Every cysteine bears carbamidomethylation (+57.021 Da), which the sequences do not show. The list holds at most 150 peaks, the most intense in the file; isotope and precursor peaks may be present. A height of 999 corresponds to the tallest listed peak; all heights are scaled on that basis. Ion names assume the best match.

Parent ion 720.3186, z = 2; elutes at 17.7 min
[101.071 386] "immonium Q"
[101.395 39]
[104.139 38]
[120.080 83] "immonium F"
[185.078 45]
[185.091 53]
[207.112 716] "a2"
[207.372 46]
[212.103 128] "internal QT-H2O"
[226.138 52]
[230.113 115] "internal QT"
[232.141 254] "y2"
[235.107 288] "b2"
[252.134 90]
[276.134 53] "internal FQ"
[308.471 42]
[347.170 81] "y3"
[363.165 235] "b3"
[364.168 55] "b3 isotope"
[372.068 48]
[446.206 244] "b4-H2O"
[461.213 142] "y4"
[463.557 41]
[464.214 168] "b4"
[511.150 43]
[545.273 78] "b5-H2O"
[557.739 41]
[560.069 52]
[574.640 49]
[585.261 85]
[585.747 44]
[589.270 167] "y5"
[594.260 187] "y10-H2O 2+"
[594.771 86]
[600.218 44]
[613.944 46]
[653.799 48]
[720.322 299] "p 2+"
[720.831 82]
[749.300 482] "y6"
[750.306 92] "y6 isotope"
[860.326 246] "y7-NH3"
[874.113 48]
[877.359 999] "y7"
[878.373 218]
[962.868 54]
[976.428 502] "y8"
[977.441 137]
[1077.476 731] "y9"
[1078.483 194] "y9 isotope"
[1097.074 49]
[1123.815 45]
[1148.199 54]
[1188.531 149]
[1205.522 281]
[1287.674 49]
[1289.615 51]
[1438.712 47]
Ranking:
* SFQTVQCQNDGR | firm
Monoisotopic mass: 1438.6259 Da; Share of listed intensity explained: 75%; Source protein: Thyroglobulin (TG, P01266); Location: 57-68; Residues whose order the peaks leave open: S1-F2, G11-R12

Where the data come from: In terms of species, the sample is from Homo sapiens. Method used for fragmentation: HCD.